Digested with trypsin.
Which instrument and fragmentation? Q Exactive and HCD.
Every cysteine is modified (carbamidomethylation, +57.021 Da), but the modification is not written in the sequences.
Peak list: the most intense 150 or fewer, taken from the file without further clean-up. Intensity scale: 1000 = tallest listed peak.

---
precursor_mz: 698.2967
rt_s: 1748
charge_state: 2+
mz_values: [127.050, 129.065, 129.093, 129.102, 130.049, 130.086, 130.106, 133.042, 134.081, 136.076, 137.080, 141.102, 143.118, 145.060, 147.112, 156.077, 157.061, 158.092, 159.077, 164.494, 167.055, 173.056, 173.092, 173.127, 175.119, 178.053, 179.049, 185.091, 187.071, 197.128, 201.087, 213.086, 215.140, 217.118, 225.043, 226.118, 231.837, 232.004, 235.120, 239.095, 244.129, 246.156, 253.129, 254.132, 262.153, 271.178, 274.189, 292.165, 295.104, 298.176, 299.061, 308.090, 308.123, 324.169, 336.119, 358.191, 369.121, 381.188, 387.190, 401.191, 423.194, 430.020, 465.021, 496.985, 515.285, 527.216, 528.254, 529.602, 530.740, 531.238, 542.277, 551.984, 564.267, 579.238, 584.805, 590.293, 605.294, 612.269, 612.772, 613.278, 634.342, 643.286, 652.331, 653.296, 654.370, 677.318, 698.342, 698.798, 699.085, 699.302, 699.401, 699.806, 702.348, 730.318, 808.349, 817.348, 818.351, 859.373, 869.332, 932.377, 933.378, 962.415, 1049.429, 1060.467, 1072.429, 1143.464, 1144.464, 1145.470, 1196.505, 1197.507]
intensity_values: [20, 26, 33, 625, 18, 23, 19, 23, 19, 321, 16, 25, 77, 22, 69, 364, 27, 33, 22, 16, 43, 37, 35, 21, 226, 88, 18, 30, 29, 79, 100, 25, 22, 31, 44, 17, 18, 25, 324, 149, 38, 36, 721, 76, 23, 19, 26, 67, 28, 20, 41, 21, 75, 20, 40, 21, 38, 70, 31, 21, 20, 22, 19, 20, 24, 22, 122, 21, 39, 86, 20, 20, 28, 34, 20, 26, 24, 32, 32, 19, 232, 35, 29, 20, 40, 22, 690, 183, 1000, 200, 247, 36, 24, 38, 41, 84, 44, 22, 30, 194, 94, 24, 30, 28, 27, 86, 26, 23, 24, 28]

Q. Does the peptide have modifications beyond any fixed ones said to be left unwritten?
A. No, none to report.

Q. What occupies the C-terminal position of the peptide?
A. H, histidine.

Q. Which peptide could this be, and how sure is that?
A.
* GDYKDSSDFGAPH, 0.99

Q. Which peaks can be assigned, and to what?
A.
136.076,imm. Y
137.080,imm. Y isotope
145.060,a2
156.077,y1
173.056,b2
226.118,internal-GAP
235.120,y2-H2O
253.129,y2
254.132,y2 isotope
308.123,a3
324.169,y3
336.119,b3
381.188,y4
528.254,y5
530.740,y10²⁺
579.238,b5
612.269,y11²⁺
612.772,y11²⁺ isotope
613.278,y11²⁺ 2nd isotope
643.286,y6
730.318,y7
817.348,y8
818.351,y8 isotope
932.377,y9
933.378,y9 isotope
1060.467,y10
1072.429,b10
1143.464,b11
1144.464,b11 isotope
1145.470,b11 2nd isotope

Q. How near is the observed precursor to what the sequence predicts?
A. We calculate m/z 698.2942, so the error is +3.6 ppm.

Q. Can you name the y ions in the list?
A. y1, y2, y3, y4, y5, y6, y7, y8, y9, y10 and y11.